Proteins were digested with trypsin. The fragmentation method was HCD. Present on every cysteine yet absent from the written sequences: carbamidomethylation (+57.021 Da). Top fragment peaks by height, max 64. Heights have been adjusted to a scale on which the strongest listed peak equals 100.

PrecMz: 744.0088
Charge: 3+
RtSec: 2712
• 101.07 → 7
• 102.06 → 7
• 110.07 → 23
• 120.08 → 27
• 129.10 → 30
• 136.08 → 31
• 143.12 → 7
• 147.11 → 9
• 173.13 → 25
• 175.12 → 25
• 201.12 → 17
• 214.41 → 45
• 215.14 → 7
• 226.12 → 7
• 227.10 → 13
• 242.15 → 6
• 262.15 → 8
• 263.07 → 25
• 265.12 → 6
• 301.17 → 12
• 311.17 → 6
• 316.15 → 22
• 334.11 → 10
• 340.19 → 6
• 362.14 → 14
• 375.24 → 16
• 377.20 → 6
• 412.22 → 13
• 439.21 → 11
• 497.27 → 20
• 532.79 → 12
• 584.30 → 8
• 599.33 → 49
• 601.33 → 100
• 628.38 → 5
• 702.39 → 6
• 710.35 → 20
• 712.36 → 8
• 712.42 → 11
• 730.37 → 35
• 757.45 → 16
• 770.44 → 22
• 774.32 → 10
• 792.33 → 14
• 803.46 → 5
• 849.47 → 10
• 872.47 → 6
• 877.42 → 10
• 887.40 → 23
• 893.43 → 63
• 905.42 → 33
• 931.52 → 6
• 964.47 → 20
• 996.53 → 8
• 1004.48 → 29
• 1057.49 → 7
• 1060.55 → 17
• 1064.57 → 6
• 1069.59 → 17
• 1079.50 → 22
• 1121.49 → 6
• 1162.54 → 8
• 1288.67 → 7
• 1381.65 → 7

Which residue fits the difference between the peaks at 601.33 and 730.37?
The two peaks differ by 129.04; this matches glutamate (E), residue mass 129.04.

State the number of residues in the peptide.
Peptide length = 19 residues.

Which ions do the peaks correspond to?
102.06 (imm. E), 110.07 (imm. H), 120.08 (imm. F), 136.08 (imm. Y), 173.13 (int IS-CO), 175.12 (y1), 201.12 (int IS), 215.14 (int TL), 227.10 (int EP), 262.15 (y2), 263.07 (int M[+15.9949]D), 301.17 (y5^2), 334.11 (int M[+15.9949]DA), 340.19 (int PEI), 362.14 (int VM[+15.9949]D), 375.24 (y3), 584.30 (y5-NH3), 601.33 (y5), 712.36 (y6-H2O), 730.37 (y6), 774.32 (b7-H2O), 792.33 (b7), 877.42 (a8), 887.40 (b8-H2O), 893.43 (y7), 905.42 (b8), 964.47 (y8), 1004.48 (b9), 1079.50 (y9), 1162.54 (y10-CH4SO)

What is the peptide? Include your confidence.
FFDHSGTLVM[+15.9949]DAYEPEISR
Confidence in the match: 0.99

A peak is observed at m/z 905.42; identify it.
Ion: b8. m/z: 905.42. Corresponds to the first 8 residues (FFDHSGTL), charge 1+.

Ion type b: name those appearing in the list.
b7, b8 and b9.

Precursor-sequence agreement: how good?
From the calculated m/z, 744.0089, an error of -0.1 ppm follows.

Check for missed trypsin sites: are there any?
None were missed.